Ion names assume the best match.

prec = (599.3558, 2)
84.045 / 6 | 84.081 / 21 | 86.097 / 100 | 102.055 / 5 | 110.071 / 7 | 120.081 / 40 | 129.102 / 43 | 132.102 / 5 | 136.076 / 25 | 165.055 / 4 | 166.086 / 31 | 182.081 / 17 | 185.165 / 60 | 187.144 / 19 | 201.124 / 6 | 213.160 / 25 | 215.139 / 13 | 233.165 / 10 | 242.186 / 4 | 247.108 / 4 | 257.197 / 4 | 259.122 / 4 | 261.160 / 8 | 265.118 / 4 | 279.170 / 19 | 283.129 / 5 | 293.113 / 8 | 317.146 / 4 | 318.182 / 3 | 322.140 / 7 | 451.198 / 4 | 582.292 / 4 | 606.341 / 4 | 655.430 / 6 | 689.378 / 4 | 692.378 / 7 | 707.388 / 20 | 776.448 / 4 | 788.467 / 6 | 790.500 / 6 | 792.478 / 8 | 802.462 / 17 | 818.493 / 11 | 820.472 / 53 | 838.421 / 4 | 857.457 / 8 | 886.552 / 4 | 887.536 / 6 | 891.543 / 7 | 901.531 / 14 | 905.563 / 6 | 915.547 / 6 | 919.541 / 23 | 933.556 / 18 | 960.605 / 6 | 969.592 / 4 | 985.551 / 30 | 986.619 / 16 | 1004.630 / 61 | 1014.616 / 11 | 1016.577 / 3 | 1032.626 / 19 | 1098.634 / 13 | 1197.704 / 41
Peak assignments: 166.09 (y(1)), 279.17 (y(2)), 857.46 (y(6)), 985.55 (y(7)), 1098.63 (y(8)), 213.16 (b(2)), 655.43 (b(5)), 818.49 (b(6)), 919.54 (b(7)), 1032.63 (b(8)), 261.16 (y(2)-H2O), 901.53 (b(7)-H2O), 1014.62 (b(8)-H2O), 185.17 (a(2)), 790.50 (a(6)), 891.54 (a(7)), 1004.63 (a(8)), 1197.70 (precursor), 187.14 (int TI-CO), 215.14 (int TI), 242.19 (int LK), 247.11 (int YT-H2O), 257.20 (int KK), 265.12 (int YT), 451.20 (int WYT), 606.34 (int KKWY), 84.08 (immonium K-NH3), 86.10 (immonium L/I), 120.08 (immonium F), 136.08 (immonium Y)
Proposed peptides:
1. VLKKWYTIF	high, 99%
Monoisotopic mass: 1196.6958 Da; Precursor error: +1.1 ppm; Share of listed intensity explained: 66%; Cleavages seen: 7 of 8; Species: Homo sapiens; Residues the ladder does not order: K4-W5

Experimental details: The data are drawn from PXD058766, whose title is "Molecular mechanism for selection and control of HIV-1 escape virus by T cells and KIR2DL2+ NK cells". The study covers Homo sapiens and Human immunodeficiency virus 1. Sample conditions: strain: CD4.221-C*12:02; material: B lymphoblastoid cells; treatment: HIV-1 NL4-3 PolV472A infection; genotype: virus Pol V472A mutant; time: 3 days post infection; extract: HLA class I peptides (W6/32 immunoprecipitation); fraction: even fraction pool. These are peptides measured without any protease digest. Which instrument? Q Exactive HF.